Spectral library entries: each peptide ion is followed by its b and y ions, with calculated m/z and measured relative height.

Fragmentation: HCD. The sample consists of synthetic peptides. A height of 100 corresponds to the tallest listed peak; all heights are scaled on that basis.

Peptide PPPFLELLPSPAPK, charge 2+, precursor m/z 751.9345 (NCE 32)
mz 147.113 intensity 3 [y1], mz 195.113 intensity 7 [b2], mz 244.166 intensity 42 [y2]
mz 315.203 intensity 2 [y3], mz 412.255 intensity 11 [y4], mz 439.234 intensity 3 [b4]
mz 499.287 intensity 2 [y5], mz 552.318 intensity 5 [b5], mz 596.340 intensity 24 [y6]
mz 654.882 intensity 8 [y12^2], mz 681.361 intensity 5 [b6], mz 703.408 intensity 100 [y13^2]
mz 709.424 intensity 7 [y7], mz 794.445 intensity 6 [b7], mz 822.508 intensity 7 [y8]
mz 907.529 intensity 13 [b8], mz 951.551 intensity 9 [y9], mz 1004.582 intensity 1 [b9]
mz 1064.635 intensity 9 [y10], mz 1091.614 intensity 3 [b10], mz 1211.703 intensity 5 [y11]
mz 1259.703 intensity 6 [b12], mz 1308.756 intensity 24 [y12], mz 1405.809 intensity 4 [y13]

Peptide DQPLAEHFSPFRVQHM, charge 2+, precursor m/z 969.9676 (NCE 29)
mz 244.093 intensity 19 [b2], mz 287.117 intensity 21 [y2], mz 341.146 intensity 8 [b3]
mz 415.176 intensity 3 [y3], mz 454.230 intensity 8 [b4], mz 514.244 intensity 3 [y4]
mz 525.267 intensity 7 [b5], mz 574.787 intensity 2 [y9^2], mz 643.317 intensity 9 [y10^2]
mz 654.309 intensity 7 [b6], mz 670.345 intensity 4 [y5], mz 707.838 intensity 4 [y11^2]
mz 713.349 intensity 1 [b12^2], mz 743.356 intensity 10 [y12^2], mz 762.883 intensity 1 [b13^2]
mz 791.368 intensity 9 [b7], mz 799.898 intensity 1 [y13^2], mz 817.414 intensity 1 [y6]
mz 826.913 intensity 9 [b14^2], mz 848.425 intensity 100 [y14^2], mz 895.442 intensity 24 [b15^2]
mz 912.454 intensity 25 [y15^2], mz 914.466 intensity 22 [y7], mz 938.437 intensity 13 [b8]
mz 1001.499 intensity 27 [y8], mz 1025.469 intensity 7 [b9], mz 1148.567 intensity 23 [y9]
mz 1285.626 intensity 18 [y10], mz 1414.668 intensity 6 [y11], mz 1425.691 intensity 1 [b12]
mz 1485.706 intensity 3 [y12]

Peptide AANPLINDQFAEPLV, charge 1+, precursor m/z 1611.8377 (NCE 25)
mz 580.345 intensity 30 [b6], mz 937.474 intensity 20 [b9], mz 1084.542 intensity 40 [b10]
mz 1155.579 intensity 38 [b11], mz 1284.622 intensity 100 [b12]

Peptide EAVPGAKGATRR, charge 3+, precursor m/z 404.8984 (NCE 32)
mz 175.119 intensity 12 [y1], mz 201.087 intensity 16 [b2], mz 280.667 intensity 1 [y5^2]
mz 300.155 intensity 1 [b3], mz 331.220 intensity 1 [y2], mz 344.714 intensity 4 [y6^2]
mz 380.233 intensity 7 [y7^2], mz 408.744 intensity 37 [y8^2], mz 432.268 intensity 1 [y3]
mz 457.270 intensity 100 [y9^2], mz 503.305 intensity 1 [y4], mz 506.804 intensity 6 [y10^2]
mz 542.323 intensity 3 [y11^2], mz 560.326 intensity 5 [y5], mz 688.421 intensity 1 [y6]
mz 759.458 intensity 1 [y7], mz 816.480 intensity 1 [y8], mz 913.533 intensity 1 [y9]

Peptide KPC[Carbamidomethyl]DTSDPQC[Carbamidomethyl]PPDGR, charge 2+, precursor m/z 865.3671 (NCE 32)
mz 175.119 intensity 1 [y1], mz 226.155 intensity 7 [b2], mz 232.140 intensity 34 [y2]
mz 386.186 intensity 2 [b3], mz 444.220 intensity 5 [y4], mz 501.213 intensity 5 [b4]
mz 541.273 intensity 30 [y5], mz 701.304 intensity 3 [y6], mz 801.320 intensity 9 [y14^2]
mz 804.319 intensity 41 [b7], mz 926.415 intensity 100 [y8], mz 1029.431 intensity 1 [b9]
mz 1128.474 intensity 5 [y10], mz 1189.461 intensity 7 [b10], mz 1229.521 intensity 10 [y11]
mz 1344.548 intensity 8 [y12], mz 1498.594 intensity 4 [b13], mz 1504.579 intensity 9 [y13]
mz 1601.632 intensity 5 [y14]

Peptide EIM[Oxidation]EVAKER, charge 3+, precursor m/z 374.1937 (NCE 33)
mz 175.119 intensity 58 [y1], mz 216.632 intensity 6 [y3^2], mz 252.150 intensity 21 [y4^2]
mz 301.685 intensity 13 [y5^2], mz 304.162 intensity 51 [y2], mz 366.206 intensity 7 [y6^2]
mz 409.210 intensity 5 [b7^2], mz 432.257 intensity 51 [y3], mz 439.724 intensity 18 [y7^2]
mz 503.294 intensity 100 [y4], mz 602.362 intensity 43 [y5], mz 731.405 intensity 16 [y6]

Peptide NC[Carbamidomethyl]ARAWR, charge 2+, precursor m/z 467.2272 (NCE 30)
mz 175.119 intensity 100 [y1], mz 275.081 intensity 19 [b2], mz 330.190 intensity 15 [y5^2]
mz 361.198 intensity 7 [y2], mz 410.206 intensity 16 [y6^2], mz 432.235 intensity 23 [y3]
mz 502.219 intensity 8 [b4], mz 573.256 intensity 9 [b5], mz 759.336 intensity 32 [b6]